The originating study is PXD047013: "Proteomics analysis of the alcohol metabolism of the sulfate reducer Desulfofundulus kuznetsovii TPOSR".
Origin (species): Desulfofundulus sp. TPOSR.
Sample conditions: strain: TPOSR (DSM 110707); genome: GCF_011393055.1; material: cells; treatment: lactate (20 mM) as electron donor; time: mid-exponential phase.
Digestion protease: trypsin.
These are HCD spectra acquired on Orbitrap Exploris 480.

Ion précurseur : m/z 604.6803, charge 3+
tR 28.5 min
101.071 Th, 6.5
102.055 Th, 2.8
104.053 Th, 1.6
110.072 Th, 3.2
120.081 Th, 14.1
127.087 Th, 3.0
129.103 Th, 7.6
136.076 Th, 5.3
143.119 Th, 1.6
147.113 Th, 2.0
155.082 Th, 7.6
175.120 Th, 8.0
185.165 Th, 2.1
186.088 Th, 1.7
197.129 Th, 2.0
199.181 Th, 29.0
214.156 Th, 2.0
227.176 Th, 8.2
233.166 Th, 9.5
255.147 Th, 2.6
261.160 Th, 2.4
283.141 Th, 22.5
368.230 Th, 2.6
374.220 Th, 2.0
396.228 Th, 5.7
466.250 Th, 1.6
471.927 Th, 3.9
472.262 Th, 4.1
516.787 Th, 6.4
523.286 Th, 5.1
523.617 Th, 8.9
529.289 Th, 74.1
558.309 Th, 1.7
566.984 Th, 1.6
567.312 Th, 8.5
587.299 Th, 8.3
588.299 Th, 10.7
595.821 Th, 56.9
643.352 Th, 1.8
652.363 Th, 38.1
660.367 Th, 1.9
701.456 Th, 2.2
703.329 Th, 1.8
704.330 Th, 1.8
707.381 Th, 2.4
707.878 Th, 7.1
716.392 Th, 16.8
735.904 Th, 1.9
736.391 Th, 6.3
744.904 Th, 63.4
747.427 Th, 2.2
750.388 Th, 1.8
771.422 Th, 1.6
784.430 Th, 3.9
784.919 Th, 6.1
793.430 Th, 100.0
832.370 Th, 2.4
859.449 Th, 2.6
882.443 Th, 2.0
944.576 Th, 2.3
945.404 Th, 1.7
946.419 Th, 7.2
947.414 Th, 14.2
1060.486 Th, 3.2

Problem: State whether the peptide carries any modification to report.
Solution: No, nothing to report.

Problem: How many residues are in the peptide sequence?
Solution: 17 amino acid residues.

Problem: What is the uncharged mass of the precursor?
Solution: Take the m/z, subtract 1.00728, multiply what remains by 3, and you get 1811.019 Da.

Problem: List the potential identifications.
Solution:
- LLPGQLGTGVEATMIRR	firm, 99%

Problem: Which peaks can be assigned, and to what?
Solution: y1 175.120, y6 747.427, y6^2 374.220, y9^2 516.787, y10^2 567.312, y11^2 595.821, y12^2 652.363, y13^2 716.392, y14^2 744.904, y15^2 793.430, y15^3 529.289, y16^3 566.984, b2 227.176, y7-NH3 859.449, y12-H2O^2 643.352, y13-H2O^2 707.381, y13-NH3^2 707.878, y14-H2O^2 735.904, y14-NH3^2 736.391, y15-H2O^2 784.430, y15-NH3^2 784.919, a2 199.181, int PG-CO 127.087, int PG 155.082, int GQ 186.088, int PGQ 283.141, int LPGQ 396.228, imm Q 101.071, imm E 102.055, imm M 104.053